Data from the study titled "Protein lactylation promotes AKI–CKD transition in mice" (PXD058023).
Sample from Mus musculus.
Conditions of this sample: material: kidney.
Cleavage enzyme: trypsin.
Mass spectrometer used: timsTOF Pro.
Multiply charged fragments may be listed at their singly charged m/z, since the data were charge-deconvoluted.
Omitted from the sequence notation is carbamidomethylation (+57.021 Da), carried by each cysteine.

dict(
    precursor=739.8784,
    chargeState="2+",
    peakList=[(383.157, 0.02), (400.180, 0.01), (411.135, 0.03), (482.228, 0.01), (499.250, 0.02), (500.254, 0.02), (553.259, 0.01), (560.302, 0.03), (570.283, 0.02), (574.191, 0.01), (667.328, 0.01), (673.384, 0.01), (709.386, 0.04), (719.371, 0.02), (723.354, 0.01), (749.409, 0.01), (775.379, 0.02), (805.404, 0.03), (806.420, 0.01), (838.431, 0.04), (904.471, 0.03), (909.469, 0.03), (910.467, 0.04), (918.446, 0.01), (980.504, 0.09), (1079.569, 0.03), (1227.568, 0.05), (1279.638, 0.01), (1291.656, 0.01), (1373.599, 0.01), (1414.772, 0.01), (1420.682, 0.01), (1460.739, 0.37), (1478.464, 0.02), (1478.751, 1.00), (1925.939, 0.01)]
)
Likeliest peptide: QAAEVAAEK[hydroxyisobutyryl]SFNK
Confidence: 0.80
Other candidates: QAAEVAAEKSFNK[hydroxyisobutyryl] (confidence 0.05); another sequence or form (confidence 0.15)
Too few site-determining ions to place the modification firmly.
Source protein: Pre-mRNA-splicing factor RBM22 (Rbm22, Q8BHS3); Neutral mass: 1477.742 Da
Explained peaks (top candidate):
* 383.157 = b4-NH3
* 400.180 = b4
* 482.228 = b5-NH3
* 499.250 = b5
* 553.259 = b6-NH3
* 570.283 = b6
* 667.328 = y12-NH3^2+
* 709.386 = y5
* 838.431 = y6
* 909.469 = y7
* 980.504 = y8
* 1079.569 = y9
* 1279.638 = y11
* 1478.751 = precursor